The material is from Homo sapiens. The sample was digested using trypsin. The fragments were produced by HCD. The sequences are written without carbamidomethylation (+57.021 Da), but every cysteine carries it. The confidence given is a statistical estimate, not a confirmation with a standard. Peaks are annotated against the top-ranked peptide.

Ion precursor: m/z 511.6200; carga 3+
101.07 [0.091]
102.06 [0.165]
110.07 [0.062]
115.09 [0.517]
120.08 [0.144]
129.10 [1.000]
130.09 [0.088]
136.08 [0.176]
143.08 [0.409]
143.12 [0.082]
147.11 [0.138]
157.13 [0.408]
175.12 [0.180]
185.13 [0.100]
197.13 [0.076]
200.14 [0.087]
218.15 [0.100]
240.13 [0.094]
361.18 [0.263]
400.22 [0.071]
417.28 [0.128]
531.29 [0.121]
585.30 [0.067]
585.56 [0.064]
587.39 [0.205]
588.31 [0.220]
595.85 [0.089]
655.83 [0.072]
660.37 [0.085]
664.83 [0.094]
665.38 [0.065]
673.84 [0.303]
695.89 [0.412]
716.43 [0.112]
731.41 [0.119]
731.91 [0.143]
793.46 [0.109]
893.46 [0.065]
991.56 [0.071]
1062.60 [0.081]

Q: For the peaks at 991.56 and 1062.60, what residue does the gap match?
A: Peak-to-peak difference 71.04; matches alanine (A), residue mass 71.04.

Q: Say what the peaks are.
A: 129.10: y1-H2O, 115.09: a2, 695.89: y13 2+, 143.08: b2, 157.13: int IA-CO, 587.39: y6, 102.06: Imm-E, 120.08: Imm-F, 731.91: y14 2+ isotope, 147.11: y1, 417.28: y4, 731.41: y14 2+, 716.43: y7, 218.15: y2, 185.13: int IA, 101.07: Imm-Q, 595.85: y11 2+, 130.09: y1-NH3, 200.14: y2-H2O, 660.37: y12 2+, 1062.60: y10, 400.22: int AAEK, 991.56: y9, 585.30: b12-H2O 2+

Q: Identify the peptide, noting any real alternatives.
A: AAAEKAFQEGIAKAK (99%)

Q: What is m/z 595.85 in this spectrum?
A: The peak at m/z 595.85 is the ion y11 2+, which here means the last 11 residues (KAFQEGIAKAK), charge 2+.